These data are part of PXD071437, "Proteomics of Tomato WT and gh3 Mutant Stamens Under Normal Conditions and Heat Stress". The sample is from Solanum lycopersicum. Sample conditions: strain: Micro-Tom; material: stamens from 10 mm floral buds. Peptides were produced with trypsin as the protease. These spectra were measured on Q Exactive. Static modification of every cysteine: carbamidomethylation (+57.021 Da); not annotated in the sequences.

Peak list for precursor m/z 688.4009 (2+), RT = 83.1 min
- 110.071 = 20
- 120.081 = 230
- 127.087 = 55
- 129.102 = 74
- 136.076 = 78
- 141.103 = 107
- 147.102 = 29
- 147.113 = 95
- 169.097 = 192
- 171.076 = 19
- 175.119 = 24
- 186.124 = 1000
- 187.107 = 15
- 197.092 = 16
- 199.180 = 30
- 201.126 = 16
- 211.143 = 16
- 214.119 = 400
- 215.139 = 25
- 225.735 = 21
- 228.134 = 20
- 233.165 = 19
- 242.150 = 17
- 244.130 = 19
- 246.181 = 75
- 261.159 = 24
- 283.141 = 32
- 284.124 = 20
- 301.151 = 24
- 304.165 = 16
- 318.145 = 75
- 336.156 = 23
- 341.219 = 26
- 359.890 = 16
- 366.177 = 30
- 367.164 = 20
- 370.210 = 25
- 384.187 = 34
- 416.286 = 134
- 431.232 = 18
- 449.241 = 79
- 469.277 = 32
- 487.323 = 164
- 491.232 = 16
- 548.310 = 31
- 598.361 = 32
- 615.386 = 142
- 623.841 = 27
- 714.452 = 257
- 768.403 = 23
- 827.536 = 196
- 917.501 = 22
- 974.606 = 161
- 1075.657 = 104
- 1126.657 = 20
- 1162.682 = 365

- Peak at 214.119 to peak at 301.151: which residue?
  They sit 87.032 apart, and that matches serine (S) (residue mass 87.032).

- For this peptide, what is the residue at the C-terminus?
  Lysine [K].

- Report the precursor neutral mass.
  The expression (m/z − 1.00728) × 2 evaluates to 1374.787 Da.

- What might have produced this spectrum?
  NVSTFLVQAGIVK (0.99)

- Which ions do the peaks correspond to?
  186.12: a2, 214.12: b2, 1162.68: y11, 714.45: y7, 120.08: F immonium, 827.54: y8, 169.10: VS-H2O internal, 487.32: y5, 974.61: y9, 615.39: y6, 416.29: y4, 1075.66: y10, 147.11: y1, 449.24: STFL internal, 246.18: y2, 318.15: STF-H2O internal, 129.10: y1-H2O, 384.19: b4-H2O, 283.14: b3-H2O, 598.36: y6-NH3, 341.22: LVQ internal, 370.21: QAGI internal, 301.15: b3, 261.16: FL internal, 336.16: STF internal, 284.12: b3-NH3, 228.13: VQ internal, 233.17: FL-CO internal, 242.15: AGI internal, 197.09: b2-NH3, 187.11: VS internal

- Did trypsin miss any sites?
  Zero missed sites.